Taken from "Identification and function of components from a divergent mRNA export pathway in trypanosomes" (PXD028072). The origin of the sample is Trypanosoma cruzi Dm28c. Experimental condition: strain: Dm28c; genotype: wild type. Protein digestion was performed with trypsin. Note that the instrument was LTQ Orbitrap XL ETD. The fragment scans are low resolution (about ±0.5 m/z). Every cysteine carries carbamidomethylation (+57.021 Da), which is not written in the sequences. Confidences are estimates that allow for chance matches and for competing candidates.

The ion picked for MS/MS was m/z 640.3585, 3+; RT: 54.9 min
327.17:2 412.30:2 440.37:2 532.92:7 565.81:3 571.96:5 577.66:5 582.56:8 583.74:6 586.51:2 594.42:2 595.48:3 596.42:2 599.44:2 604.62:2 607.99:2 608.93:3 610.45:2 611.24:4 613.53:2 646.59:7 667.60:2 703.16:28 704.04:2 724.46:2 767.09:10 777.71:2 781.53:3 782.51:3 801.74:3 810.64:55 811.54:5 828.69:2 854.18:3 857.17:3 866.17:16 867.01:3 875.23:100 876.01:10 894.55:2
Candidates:
  AVESQLQVYSEVIGLRK (99%)
Modifications: none
Calculated mass: 1918.0524 Da
Precursor mass error: +0.7 ppm
Intensity explained: 71%
Cleavages seen: 8 of 16
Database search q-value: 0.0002
Precursor neutral mass: 1918.054 Da
Stretches of unproven order: A1-V2, Y9-V12, I13-K17
Peak labels: 586.51 y5; 532.92 y9++; 582.56 y10++; 646.59 y11++; 703.16 y12++; 767.09 y13++; 810.64 y14++; 875.23 y15++; 866.17 y15-H2O++